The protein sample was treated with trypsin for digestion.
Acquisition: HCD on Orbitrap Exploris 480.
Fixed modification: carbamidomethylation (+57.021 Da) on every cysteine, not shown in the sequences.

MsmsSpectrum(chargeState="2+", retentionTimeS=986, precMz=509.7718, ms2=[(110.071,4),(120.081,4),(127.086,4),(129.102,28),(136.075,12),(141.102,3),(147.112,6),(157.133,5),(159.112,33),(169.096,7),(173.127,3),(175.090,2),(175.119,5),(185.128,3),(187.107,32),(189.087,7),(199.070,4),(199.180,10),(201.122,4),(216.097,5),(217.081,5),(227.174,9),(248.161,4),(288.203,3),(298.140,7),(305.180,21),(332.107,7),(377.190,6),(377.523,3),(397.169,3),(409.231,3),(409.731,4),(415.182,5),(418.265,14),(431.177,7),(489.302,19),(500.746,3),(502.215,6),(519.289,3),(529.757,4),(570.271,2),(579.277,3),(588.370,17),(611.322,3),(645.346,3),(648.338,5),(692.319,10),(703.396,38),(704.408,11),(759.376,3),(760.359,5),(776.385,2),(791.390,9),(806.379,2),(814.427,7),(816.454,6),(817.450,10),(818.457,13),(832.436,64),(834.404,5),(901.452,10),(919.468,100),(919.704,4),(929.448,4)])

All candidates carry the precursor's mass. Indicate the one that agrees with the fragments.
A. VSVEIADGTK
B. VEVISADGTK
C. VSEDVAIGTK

VSEDVAIGTK, choice C.

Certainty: 99%
Peak assignments:
- y1-18, 129.10
- y1, 147.11
- int. AI-28, 157.13
- a2, 159.11
- b2-18, 169.10
- int. AI, 185.13
- b2, 187.11
- int. SE-28, 189.09
- int. SE-18, 199.07
- int. SE, 217.08
- y2, 248.16
- b3-18, 298.14
- y3, 305.18
- int. SED, 332.11
- int. EDVA, 415.18
- y4, 418.27
- b4, 431.18
- y5, 489.30
- y6, 588.37
- y7, 703.40
- y8-18, 814.43
- y8, 832.44
- y9-18, 901.45
- y9, 919.47